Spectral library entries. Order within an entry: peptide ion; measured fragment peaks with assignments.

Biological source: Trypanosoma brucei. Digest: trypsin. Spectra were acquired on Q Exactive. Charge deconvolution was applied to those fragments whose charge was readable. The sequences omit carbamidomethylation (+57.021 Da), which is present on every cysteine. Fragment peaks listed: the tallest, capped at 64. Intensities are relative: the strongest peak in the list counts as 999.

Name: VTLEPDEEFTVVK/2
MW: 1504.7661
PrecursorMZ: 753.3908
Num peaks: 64
101.072 67
102.055 35 E immonium
110.072 41
120.081 171 F immonium
128.107 50
129.103 125 y1-H2O
130.087 41 y1-NH3
136.076 137
147.113 98 y1
157.134 57
169.097 34
173.129 175 a2
175.119 88
183.113 139 b2-H2O
185.129 88
187.144 82 internal TL-CO
197.128 41 internal TL-H2O
199.108 32 internal EP-CO
201.124 200 b2
211.144 31
213.088 38 internal PD
215.139 166 internal TL
227.102 73 internal EP
229.118 28
233.165 69
243.134 128 internal LE
246.181 50 y2
279.134 32
296.197 314 b3-H2O
304.161 33
314.207 29 b3
326.170 37 internal TLE-H2O
342.129 29 internal EPD
344.182 51 internal TLE
415.254 36 a4
443.249 41 b4
446.301 43 y4
471.172 79 internal EPDE
593.367 42 y5
618.244 44 internal PDEEF
682.333 37
701.279 77
719.282 38
722.404 33 y6
774.404 36
800.343 81
818.357 57
851.453 54 y7
855.469 38
879.429 33
882.406 44
900.516 29
917.426 36
943.457 42
966.473 79 y8
970.447 36
980.501 39
1063.532 999 y9
1065.523 30
1142.621 30
1192.576 122 y10
1206.629 179
1222.545 29
1305.660 91 y11
Estimated probability: 0.99

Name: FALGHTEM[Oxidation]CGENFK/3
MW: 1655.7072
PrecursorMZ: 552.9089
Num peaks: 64
101.071 35
102.056 137 E immonium
104.053 94 M immonium
110.072 220 H immonium
120.081 999 F immonium
129.103 386 y1-H2O
130.087 128 y1-NH3
136.076 203
145.061 48
147.113 195 y1
157.133 73
171.113 46
173.056 124
175.119 136
185.129 34
187.071 43
187.144 31
191.118 237 a2
195.090 59
199.108 32
201.088 75
201.123 75
215.139 56
218.150 70
219.113 111 b2
229.118 34
237.123 41
258.108 37
263.139 54
274.104 43
284.088 57
288.203 294
294.181 36 y2
299.140 101
302.099 250
327.131 48
373.136 37
373.209 77
385.256 35
445.175 45
487.250 51
534.269 46
562.278 41
586.322 55
594.282 32 y5
634.760 42 y10²⁺
635.313 50
654.326 65
677.308 84
697.353 50
714.368 37
732.372 955
751.870 44
753.387 34
775.407 36
776.370 100
803.410 190
1067.435 35
1131.444 44 y9
1200.571 33
1250.494 39 y10-H2O
1438.610 85 y12
1445.650 47 y13-CH4SO
1509.655 68 y13
Estimated probability: 0.99

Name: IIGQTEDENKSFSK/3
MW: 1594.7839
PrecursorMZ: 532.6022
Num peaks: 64
101.071 70 Q immonium
102.056 53 E immonium
120.081 54 F immonium
129.066 85
129.102 315 y1-H2O
130.087 149 y1-NH3
136.076 92
141.066 57
147.113 270 y1
152.034 41
166.050 75
169.061 202
175.120 39
183.077 248
185.092 40
186.088 348 internal GQ
199.181 999 a2
200.103 388
203.102 69 internal TE-CO
212.103 40 internal QT-H2O
216.135 49 y2-H2O
227.175 185 b2
230.114 45 internal QT
231.097 53 internal TE
234.145 202 y2
239.095 61
245.077 48 internal ED
258.145 46
269.124 65 internal GQT-H2O
270.108 48
275.171 55
287.135 86 internal GQT
346.209 124
381.213 76 y3
408.139 70
434.248 41
459.293 103
468.246 188 y4
488.741 84
574.321 99
583.769 63 y10-H2O²⁺
590.298 39
596.340 50 y5
703.372 132
710.384 114 y6
719.335 51
820.387 47
839.423 142 y7
866.425 549
867.483 54
936.422 61
954.452 360 y8
977.455 71
1061.619 46
1065.480 97 y9-H2O
1083.495 199 y9
1184.542 772 y10
1295.577 188 y11-NH3
1317.568 59
1334.584 249
1351.607 279 y12-H2O
1369.624 811 y12
1464.698 51 y13-H2O
1482.708 217 y13
Estimated probability: 0.99

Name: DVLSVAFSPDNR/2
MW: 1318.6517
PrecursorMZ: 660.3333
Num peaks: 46
104.053 10
120.081 26 F immonium
129.103 12
136.076 18
147.113 11
157.108 10 y1-H2O
159.091 12
159.113 14
175.119 75 y1
187.108 222 a2
201.124 30 internal LS
215.103 261 b2
258.145 11 internal SVA
272.138 21 y2-NH3
272.170 25
282.182 45
284.125 13
289.162 227 y2
300.192 15 a3
310.176 18 b3-H2O
328.187 77 b3
355.160 13
383.193 23
397.209 185 b4-H2O
415.219 56 b4
484.215 39 y4-NH3
496.276 40 b5-H2O
501.241 94 y4
571.250 12 y5-NH3
588.274 165 y5
598.333 17
651.833 13
735.343 270 y6
789.357 13 y7-NH3
806.380 447 y7
899.460 15
904.488 11
905.448 144 y8
992.480 247 y9
1030.498 17
1105.561 46 y10
1115.589 11
1143.588 11
1161.594 28
1300.666 132
1317.692 999
Estimated probability: 0.99